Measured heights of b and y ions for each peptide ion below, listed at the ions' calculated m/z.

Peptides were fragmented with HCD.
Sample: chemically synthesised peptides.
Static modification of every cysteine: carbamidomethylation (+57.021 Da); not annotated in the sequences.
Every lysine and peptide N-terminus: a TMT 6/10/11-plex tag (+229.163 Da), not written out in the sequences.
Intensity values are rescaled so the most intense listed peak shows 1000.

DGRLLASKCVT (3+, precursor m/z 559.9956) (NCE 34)
'120.066','143' [y1]
'219.134','48' [y2]
'279.664','571' [b3(2+)]
'336.206','111' [b4(2+)]
'345.197','730' [b1]
'379.165','48' [y3]
'392.748','175' [b5(2+)]
'402.219','48' [b2]
'428.266','111' [b6(2+)]
'471.782','48' [b7(2+)]
'638.884','63' [y9(2+)]
'650.411','63' [b8(2+)]
'667.395','1000' [y10(2+)]
'730.426','175' [b9(2+)]
'736.422','95' [y4]
'784.488','32' [b5]
'823.455','238' [y5]
'894.492','190' [y6]
'1007.576','48' [y7]
'1120.660','63' [y8]

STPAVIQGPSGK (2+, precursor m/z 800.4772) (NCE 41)
'317.202','800' [b1]
'376.276','280' [y1]
'418.250','790' [b2]
'433.297','300' [y2]
'515.303','30' [b3]
'520.329','80' [y3]
'586.340','900' [b4]
'617.382','520' [y4]
'674.403','1000' [y5]
'685.408','730' [b5]
'798.492','220' [b6]
'802.462','260' [y6]
'915.546','260' [y7]
'926.551','120' [b7]
'983.572','50' [b8]
'1014.615','70' [y8]
'1085.652','30' [y9]
'1182.704','110' [y10]
'1283.752','10' [y11]

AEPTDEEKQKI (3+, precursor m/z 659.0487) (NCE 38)
'301.207','400' [b1]
'430.250','1000' [b2]
'487.842','300' [y4(2+)]
'489.360','200' [y2]
'552.363','300' [y5(2+)]
'616.884','900' [y6(2+)]
'679.864','100' [b8(2+)]
'743.377','500' [b5]
'773.448','800' [y9(2+)]
'837.969','200' [y10(2+)]

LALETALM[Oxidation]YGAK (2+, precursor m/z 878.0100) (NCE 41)
'343.254','800' [b1]
'376.276','470' [y1]
'414.291','1000' [b2]
'447.313','210' [y2]
'504.334','440' [y3]
'527.375','490' [b3]
'656.418','590' [b4]
'667.398','360' [y4]
'757.466','440' [b5]
'814.433','10' [y5]
'828.503','470' [b6]
'927.517','10' [y6]
'941.587','230' [b7]
'1088.622','10' [b8]

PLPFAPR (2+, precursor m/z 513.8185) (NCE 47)
'175.119','330' [y1]
'272.172','300' [y2]
'327.223','70' [b1]
'343.209','90' [y3]
'440.307','1000' [b2]
'490.277','40' [y4]
'537.360','50' [b3]
'587.330','280' [y5]
'684.428','260' [b4]
'700.414','50' [y6]
'755.465','40' [b5]

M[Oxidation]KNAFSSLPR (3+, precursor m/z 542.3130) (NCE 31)
'175.119','455' [y1]
'272.172','255' [y2]
'367.735','127' [b2(2+)]
'377.206','91' [b1]
'385.256','91' [y3]
'389.216','127' [y7(2+)]
'424.757','182' [b3(2+)]
'460.275','382' [b4(2+)]
'472.288','146' [y4]
'533.810','273' [b5(2+)]
'559.320','364' [y5]
'577.326','164' [b6(2+)]
'620.842','836' [b7(2+)]
'624.867','782' [y9(2+)]
'677.384','1000' [b8(2+)]
'706.388','491' [y6]
'725.910','91' [b9(2+)]
'777.425','255' [y7]
'891.468','236' [y8]